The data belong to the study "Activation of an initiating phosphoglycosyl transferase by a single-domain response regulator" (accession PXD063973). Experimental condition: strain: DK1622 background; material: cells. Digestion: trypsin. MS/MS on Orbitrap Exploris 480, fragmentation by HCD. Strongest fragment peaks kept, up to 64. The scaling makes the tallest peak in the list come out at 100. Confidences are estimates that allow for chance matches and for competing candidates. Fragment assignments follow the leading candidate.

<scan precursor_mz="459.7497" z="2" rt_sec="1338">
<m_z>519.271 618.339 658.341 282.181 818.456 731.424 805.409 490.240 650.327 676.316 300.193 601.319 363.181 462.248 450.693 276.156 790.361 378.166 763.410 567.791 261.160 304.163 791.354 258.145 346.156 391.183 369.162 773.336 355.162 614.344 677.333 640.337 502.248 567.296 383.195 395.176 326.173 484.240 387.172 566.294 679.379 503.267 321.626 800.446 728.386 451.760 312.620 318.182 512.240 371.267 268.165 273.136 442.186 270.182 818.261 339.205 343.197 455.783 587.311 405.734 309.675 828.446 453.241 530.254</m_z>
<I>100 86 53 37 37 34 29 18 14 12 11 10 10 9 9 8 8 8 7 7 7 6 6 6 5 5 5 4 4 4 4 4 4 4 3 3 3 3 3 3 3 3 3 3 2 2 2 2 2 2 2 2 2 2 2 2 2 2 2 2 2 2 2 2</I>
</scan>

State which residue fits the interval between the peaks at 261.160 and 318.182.
The gap comes to 57.022. The residue that fits is glycine (G), residue mass 57.021.

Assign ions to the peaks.
y2 276.156; y3 391.183; y5 601.319; y6 658.341; y7 805.409; b2 261.160; b3 318.182; y2-H2O 258.145; y6-H2O 640.337

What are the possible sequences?
* IFGPLDEK 99%
Probable co-eluting peptide: VSIVGVGMR, charge 2, m/z 459.27; its peaks: b3 300.193; y3 363.181; y4 462.248; y5 519.271; y6 618.339; y7 731.424; y8 818.456